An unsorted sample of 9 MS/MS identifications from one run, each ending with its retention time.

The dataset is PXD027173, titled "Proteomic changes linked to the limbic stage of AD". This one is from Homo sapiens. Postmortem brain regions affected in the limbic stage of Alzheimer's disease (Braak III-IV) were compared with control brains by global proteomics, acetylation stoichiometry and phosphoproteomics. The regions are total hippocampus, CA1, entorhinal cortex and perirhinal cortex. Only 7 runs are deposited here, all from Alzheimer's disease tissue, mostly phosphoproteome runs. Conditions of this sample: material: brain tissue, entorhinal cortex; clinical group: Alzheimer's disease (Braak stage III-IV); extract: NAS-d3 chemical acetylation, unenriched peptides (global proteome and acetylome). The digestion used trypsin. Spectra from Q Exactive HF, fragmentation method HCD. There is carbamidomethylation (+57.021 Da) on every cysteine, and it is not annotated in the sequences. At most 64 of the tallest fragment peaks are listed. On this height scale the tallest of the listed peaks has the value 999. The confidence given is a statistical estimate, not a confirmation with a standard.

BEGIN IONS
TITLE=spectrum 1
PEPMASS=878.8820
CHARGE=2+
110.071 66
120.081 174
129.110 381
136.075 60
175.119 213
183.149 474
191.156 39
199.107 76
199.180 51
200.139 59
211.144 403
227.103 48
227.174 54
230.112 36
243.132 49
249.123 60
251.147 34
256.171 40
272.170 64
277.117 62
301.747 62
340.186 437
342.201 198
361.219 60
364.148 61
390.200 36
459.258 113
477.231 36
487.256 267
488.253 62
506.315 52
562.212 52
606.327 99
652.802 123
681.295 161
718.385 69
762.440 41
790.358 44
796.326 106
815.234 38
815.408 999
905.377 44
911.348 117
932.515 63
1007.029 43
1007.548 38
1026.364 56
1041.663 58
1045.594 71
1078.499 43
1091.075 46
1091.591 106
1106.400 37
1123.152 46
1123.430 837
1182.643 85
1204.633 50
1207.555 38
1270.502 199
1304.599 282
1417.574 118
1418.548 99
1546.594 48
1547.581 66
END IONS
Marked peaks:
imm. F	120.081
y1	175.119
a2	183.149
b2	211.144
internal LE	243.132
internal EF-CO	249.123
internal EF	277.117
b3	340.186
internal LEF	390.200
a4	459.258
b4	487.256
y10 2+	562.212
y6	681.295
y7	796.326
y8	911.348
y9	1026.364
y10-NH3	1106.400
y10	1123.430
y11	1270.502
y12	1417.574
y13	1546.594
Suggested sequence: PLEFFPDDDCTSSAR
Confidence: 99%
Not ruled out: none
RT: 105.9 min

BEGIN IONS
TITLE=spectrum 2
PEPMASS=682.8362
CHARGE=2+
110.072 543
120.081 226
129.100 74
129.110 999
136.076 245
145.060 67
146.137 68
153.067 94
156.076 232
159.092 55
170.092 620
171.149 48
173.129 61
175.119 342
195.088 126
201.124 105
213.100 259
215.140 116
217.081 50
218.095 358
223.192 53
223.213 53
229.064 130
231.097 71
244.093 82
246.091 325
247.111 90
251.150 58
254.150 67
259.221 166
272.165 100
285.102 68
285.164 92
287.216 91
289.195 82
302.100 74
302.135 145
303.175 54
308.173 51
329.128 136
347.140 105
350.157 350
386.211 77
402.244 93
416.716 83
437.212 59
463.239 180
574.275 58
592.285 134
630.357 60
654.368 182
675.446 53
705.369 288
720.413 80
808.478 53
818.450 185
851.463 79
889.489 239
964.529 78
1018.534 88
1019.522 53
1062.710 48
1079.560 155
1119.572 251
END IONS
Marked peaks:
imm. H	110.072
y1	156.076
y2-H2O	195.088
y2	213.100
a2	218.095
b2-NH3	229.064
b2	246.091
internal TEA	302.135
internal LHG	308.173
b3-H2O	329.128
b3	347.140
y3	350.157
internal ELHG	437.212
y4	463.239
y5-H2O	574.275
y5	592.285
y6	705.369
y7	818.450
y8	889.489
y9	1018.534
y10	1119.572
Suggested sequence: NMTEALLELHGH
Confidence: 99%
Not ruled out: none
RT: 92.2 min

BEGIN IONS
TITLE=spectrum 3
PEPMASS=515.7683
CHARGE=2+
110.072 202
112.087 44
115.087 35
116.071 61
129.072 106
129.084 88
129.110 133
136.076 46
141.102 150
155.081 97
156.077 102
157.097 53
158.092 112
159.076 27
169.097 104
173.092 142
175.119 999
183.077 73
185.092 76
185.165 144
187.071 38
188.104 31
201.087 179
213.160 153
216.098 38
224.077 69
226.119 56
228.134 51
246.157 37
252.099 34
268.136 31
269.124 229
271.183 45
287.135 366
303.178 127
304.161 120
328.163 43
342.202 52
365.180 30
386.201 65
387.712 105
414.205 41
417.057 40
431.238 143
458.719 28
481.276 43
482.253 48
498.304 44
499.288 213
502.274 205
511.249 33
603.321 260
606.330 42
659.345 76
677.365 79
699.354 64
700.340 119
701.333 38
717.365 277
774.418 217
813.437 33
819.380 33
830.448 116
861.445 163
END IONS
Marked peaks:
imm. R-NH3	112.087
y1-NH3	158.092
a2	173.092
y1	175.119
b2-H2O	183.077
internal NT-CO	188.104
b2	201.087
internal NT	216.098
internal LN	228.134
y2	246.157
internal NTA-H2O	269.124
internal NTA	287.135
y3	303.178
internal AQGA	328.163
y4	431.238
y5	502.274
b5-H2O	511.249
y6	603.321
y7-H2O	699.354
y7-NH3	700.340
y7	717.365
y8	830.448
Suggested sequence: EALNTAQGAR
Confidence: 99%
Not ruled out: none
RT: 26.2 min

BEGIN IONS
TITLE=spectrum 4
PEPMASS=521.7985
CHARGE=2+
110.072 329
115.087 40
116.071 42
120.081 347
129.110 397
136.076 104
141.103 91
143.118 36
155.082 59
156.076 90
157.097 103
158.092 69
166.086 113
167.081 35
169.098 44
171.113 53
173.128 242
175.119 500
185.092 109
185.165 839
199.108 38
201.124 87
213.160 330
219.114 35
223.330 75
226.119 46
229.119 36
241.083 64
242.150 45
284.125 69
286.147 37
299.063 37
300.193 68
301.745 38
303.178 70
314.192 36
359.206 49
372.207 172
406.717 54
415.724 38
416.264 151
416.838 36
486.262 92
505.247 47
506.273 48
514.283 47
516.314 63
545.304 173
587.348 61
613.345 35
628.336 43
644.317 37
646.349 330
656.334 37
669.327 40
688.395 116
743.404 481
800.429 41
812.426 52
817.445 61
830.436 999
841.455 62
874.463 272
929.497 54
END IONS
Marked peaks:
internal SP-CO	157.097
y1-NH3	158.092
internal SP-H2O	167.081
internal PT-CO	171.113
y1	175.119
internal SP	185.092
a2	185.165
internal PT	199.108
b2	213.160
internal IQ	242.150
y2-NH3	286.147
b3	300.193
y2	303.178
y6 2+	372.207
y7-H2O 2+	406.717
y7 2+	415.724
y3	416.264
y4	545.304
y5-H2O	628.336
y5	646.349
y6	743.404
y7-H2O	812.426
y7	830.436
y8	929.497
Suggested sequence: LVSPTEIQR
Confidence: 99%
Not ruled out: none
RT: 57.8 min

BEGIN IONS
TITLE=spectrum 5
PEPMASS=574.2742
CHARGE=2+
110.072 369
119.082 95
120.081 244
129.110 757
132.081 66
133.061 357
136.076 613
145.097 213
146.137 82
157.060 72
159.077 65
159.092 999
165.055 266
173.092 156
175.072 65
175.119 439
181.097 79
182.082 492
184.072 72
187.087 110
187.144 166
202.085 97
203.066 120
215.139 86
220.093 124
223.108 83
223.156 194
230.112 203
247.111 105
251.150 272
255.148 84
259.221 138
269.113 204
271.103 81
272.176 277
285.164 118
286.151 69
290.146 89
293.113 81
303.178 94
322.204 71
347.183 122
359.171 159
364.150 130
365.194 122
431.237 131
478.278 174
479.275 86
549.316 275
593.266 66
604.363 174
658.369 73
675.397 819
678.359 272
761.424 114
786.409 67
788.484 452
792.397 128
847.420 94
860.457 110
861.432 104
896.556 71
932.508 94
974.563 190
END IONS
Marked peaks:
imm. H	110.072
imm. Y	136.076
y1	182.082
a2	223.156
b2	251.150
y2	269.113
b3-H2O	347.183
b3	365.194
b4	478.278
b5	549.316
b6	678.359
b7	792.397
b8-H2O	861.432
Suggested sequence: HLNLAENSSY
Confidence: 99%
Not ruled out: none
RT: 61.5 min

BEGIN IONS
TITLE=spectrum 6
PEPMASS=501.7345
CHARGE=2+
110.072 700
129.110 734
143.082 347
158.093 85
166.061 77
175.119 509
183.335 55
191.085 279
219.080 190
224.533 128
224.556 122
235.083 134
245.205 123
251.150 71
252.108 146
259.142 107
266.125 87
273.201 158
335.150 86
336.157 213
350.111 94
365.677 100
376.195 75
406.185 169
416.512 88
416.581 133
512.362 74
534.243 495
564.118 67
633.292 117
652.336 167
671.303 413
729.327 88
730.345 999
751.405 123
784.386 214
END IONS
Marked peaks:
imm. H	110.072
y1-NH3	158.093
y1	175.119
a2	191.085
b2	219.080
internal LH	251.150
internal HQ	266.125
y2	335.150
y5 2+	336.157
y3	406.185
y4	534.243
y5	671.303
y6	784.386
Suggested sequence: SMLHQACR
Confidence: 99%
Not ruled out: none
RT: 21.9 min

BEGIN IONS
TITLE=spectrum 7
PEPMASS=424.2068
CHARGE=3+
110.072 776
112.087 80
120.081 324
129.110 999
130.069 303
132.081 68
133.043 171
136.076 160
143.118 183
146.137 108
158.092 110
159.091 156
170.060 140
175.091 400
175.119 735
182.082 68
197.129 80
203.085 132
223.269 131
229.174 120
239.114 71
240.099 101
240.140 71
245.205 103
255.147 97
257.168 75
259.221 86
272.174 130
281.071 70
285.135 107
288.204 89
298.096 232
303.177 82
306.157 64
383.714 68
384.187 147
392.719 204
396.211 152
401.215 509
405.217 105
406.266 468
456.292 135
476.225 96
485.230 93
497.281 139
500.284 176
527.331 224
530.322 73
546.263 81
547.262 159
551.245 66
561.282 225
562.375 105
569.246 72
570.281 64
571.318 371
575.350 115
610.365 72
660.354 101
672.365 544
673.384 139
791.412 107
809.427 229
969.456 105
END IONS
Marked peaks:
imm. H	110.072
imm. R-NH3	112.087
imm. C(cam)	133.043
y1-NH3	158.092
a2	175.091
y1	175.119
internal VP	197.129
b2	203.085
internal HT	239.114
internal CH	298.096
y3-NH3	384.187
y7-H2O 2+	396.211
y3	401.215
y7 2+	405.217
y8-H2O 2+	476.225
y8 2+	485.230
y4	500.284
y10-H2O 2+	561.282
y10 2+	570.281
y5	571.318
y6	672.365
y7-H2O	791.412
y7	809.427
y8	969.456
Suggested sequence: MAVCHTAVPER
Confidence: 99%
Not ruled out: none
RT: 39.5 min

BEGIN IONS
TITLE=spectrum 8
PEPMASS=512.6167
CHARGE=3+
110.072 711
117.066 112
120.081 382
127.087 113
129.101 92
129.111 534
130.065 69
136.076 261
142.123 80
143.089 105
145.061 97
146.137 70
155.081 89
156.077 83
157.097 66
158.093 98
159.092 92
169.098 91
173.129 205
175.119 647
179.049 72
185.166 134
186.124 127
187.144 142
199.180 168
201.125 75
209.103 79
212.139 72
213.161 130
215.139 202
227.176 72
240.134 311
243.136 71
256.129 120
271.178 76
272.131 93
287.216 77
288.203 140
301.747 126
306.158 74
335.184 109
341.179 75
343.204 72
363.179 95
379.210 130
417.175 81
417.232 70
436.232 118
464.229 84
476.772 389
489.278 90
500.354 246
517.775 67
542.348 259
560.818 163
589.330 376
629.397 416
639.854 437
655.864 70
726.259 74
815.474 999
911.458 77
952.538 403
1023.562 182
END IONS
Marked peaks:
imm. H	110.072
a2	117.066
internal GP-CO	127.087
b2	145.061
internal GP	155.081
y1-NH3	158.093
imm. W	159.092
internal PA	169.098
internal SI-CO	173.129
y1	175.119
internal VL-CO	185.166
internal IT-CO	187.144
internal LL-CO	199.180
internal SI	201.125
internal AH	209.103
internal VL	213.161
internal IT	215.139
internal LL	227.176
b3-H2O	240.134
internal TGP	256.129
y2-NH3	271.178
y2	288.203
internal PAH	306.158
b4-H2O	341.179
internal GPAH	363.179
y7 2+	476.772
y4	500.354
y9 2+	560.818
y10 2+	589.330
y5	629.397
y11 2+	639.854
y6	815.474
y7	952.538
y8	1023.562
Suggested sequence: GSITGPAHWEVLLR
Confidence: 99%
Not ruled out: none
RT: 108.1 min

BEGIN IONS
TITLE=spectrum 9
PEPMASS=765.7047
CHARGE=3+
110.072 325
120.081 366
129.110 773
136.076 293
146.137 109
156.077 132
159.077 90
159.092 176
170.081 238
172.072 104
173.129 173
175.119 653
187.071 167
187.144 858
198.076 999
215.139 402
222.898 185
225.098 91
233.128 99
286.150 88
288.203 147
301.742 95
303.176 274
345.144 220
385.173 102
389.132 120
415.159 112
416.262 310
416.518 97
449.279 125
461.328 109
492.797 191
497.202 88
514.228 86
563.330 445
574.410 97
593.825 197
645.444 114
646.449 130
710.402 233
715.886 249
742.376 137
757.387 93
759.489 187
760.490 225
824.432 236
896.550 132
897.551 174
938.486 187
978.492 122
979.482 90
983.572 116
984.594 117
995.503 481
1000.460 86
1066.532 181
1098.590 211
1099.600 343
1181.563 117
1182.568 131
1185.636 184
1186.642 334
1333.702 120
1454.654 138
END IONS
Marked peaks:
imm. F	120.081
y1	175.119
a2	187.144
b2	215.139
y2-NH3	286.150
y2	303.176
internal SGED	389.132
internal DGNQ	415.159
y3	416.262
y4	563.330
y5	710.402
b7	742.376
y6	824.432
y7	938.486
y8-NH3	978.492
y8	995.503
y9	1066.532
y10	1181.563
y10 iso1	1182.568
y13	1454.654
Suggested sequence: TIIDGNQVSGEDAGNNFFLQR
Confidence: 99%
Not ruled out: none
RT: 120.1 min